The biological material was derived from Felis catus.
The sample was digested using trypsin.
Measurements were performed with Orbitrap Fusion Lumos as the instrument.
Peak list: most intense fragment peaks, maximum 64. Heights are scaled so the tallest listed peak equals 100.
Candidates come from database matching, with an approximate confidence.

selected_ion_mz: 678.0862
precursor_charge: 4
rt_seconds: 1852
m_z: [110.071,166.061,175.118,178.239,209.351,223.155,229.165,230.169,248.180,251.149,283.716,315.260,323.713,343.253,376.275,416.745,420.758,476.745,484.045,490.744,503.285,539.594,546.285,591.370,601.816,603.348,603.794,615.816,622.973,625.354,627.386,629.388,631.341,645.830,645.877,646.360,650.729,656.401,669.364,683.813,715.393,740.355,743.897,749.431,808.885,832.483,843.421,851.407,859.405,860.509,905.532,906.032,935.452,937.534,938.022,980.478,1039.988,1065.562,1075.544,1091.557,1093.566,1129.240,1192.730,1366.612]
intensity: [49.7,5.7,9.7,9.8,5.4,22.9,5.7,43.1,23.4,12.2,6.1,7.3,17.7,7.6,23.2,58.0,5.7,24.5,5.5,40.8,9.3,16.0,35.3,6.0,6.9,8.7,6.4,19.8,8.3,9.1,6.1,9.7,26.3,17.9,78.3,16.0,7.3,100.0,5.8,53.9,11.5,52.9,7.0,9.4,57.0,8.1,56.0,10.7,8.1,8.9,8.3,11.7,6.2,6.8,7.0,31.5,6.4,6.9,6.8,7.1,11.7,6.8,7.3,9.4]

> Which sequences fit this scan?
(+229.16)-LC(+57.02)QPDHIHIC(+57.02)DGSDGENRK(+229.16), probability 99%

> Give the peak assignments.
376.275 is y(1) +K(+229.16), 323.713 is y(3)(2+) +NR, 832.483 is y(5) +GE, 416.745 is y(5)(2+), 1091.557 is y(8) +GSD, 546.285 is y(8)(2+), 603.794 is y(9)(2+) +D, 1366.612 is y(10) +C(+57.02), 683.813 is y(10)(2+), 740.355 is y(11)(2+) +I, 808.885 is y(12)(2+) +H, 539.594 is y(12)(3+), 622.973 is y(14)(3+) +HI, 1039.988 is y(16)(2+) +PD, 343.253 is b(1) +(+229.16)-L, 503.285 is b(2) +C(+57.02), 631.341 is b(3) +Q, 843.421 is b(5) +PD, 980.478 is b(6) +H, 490.744 is b(6)(2+), 1093.566 is b(7) +I, 615.816 is b(8)(2+) +H, 629.388 is y(3)-17, 1075.544 is b(7)-18, 315.260 is a(1), 603.348 is a(3), 1065.562 is a(7), 223.155 is int(HI-28), 251.149 is int(HI), 110.071 is immonium H, 230.169 is cleaved tag

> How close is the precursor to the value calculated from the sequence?
Since the calculated m/z is 678.0864, the error works out to -0.3 ppm.

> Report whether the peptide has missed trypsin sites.
1, on the C-terminal side of R18.